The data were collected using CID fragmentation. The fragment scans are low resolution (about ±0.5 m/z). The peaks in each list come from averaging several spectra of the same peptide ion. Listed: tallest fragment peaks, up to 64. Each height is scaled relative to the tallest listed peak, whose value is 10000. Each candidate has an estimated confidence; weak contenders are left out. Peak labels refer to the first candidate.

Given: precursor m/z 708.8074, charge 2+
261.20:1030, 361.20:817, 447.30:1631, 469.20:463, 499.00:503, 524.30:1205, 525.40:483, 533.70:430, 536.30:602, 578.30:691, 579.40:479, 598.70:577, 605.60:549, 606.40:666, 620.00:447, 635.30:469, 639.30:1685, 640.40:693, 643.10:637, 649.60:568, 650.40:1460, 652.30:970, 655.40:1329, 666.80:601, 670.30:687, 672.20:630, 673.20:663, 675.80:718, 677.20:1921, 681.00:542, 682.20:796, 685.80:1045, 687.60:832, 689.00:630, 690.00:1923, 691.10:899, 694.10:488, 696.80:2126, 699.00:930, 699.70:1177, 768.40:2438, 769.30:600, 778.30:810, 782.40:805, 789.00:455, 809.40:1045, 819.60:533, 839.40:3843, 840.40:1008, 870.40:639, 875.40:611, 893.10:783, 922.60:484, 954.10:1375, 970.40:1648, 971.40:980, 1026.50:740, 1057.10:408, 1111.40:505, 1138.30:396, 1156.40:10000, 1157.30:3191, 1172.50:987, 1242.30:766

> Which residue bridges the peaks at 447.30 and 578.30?
The gap comes to 131.00. The residue that fits is methionine (M), residue mass 131.04.

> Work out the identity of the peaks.
361.20 (y2 +WR), 524.30 (y3 +Y), 639.30 (y4 +D), 768.40 (y5 +E), 839.40 (y6 +A), 970.40 (y7 +M), 1156.40 (y8 +W), 652.30 (y9 2+ +M(ox)), 261.20 (b2 +IM(ox)), 447.30 (b3 +W), 578.30 (b4 +M), 778.30 (b6 +AE), 875.40 (b7-H2O), 699.70 (parent-H2O 2+), 525.40 (y3 isotope), 640.40 (y4 isotope), 769.30 (y5 isotope), 840.40 (y6 isotope), 971.40 (y7 isotope), 1157.30 (y8 isotope)

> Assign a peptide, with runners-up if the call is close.
#1 IM(ox)WMAEDYWR (0.99)

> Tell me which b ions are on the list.
b2, b3, b4 and b6.